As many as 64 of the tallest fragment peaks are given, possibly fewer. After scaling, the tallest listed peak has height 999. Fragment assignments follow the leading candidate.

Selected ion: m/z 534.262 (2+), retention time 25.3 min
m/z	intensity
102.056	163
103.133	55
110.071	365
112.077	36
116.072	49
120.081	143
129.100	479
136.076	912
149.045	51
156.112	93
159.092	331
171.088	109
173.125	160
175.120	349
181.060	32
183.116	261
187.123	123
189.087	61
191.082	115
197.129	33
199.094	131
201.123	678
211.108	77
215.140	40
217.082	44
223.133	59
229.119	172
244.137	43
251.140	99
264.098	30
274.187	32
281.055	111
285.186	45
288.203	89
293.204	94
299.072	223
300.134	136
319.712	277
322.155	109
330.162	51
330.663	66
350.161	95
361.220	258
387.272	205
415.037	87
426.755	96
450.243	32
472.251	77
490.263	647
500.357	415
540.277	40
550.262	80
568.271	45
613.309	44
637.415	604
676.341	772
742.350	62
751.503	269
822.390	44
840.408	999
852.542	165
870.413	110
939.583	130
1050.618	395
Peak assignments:
102.06  a1
136.08  imm(Y)
159.09  imm(W)
175.12  y1
201.12  a2
211.11  b2-H2O
229.12  b2
274.19  y2
330.16  y5-NH3^2
361.22  y3
472.25  y4-H2O
490.26  y4
676.34  y5
Ranked matches:
#1 EVYWESVR - 99%
Modifications: none; Formula: C49H70N12O15; Monoisotopic mass: 1066.5084 Da; Matched intensity: 37%; Cleavages seen: 6 of 7

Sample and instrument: The sample was digested using trypsin.